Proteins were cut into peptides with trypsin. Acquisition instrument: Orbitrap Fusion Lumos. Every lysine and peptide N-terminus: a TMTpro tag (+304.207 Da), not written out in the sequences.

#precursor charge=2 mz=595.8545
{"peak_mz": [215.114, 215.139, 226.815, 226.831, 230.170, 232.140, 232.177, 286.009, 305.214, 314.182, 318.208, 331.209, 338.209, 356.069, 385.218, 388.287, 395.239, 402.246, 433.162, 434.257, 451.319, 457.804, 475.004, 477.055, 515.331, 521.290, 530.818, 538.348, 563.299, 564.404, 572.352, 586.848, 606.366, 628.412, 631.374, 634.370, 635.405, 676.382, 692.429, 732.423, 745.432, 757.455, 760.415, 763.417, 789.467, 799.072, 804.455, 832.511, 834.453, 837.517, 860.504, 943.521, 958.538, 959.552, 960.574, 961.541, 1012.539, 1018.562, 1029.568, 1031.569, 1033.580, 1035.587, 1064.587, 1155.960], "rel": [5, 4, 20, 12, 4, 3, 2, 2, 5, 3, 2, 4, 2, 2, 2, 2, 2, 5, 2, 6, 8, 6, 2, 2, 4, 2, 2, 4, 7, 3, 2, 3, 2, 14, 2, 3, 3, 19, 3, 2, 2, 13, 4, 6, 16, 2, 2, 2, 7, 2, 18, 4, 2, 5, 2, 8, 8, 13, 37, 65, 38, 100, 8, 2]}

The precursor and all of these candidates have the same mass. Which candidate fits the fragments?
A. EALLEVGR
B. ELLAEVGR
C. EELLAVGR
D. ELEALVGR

Answer C: EELLAVGR. A count of matched b and y ions gives 5 for A, 5 for B, 11 for C and 7 for D.

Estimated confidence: firm
Marked peaks: 215.114 (y2-NH3); 232.140 (y2); 305.214 (tag ion); 314.182 (y3-NH3); 331.209 (y3); 385.218 (y4-NH3); 402.246 (y4); 434.257 (b1); 515.331 (y5); 563.299 (b2); 586.848 (p-H2O++); 628.412 (y6); 676.382 (b3); 757.455 (y7); 789.467 (b4); 832.511 (a5); 860.504 (b5)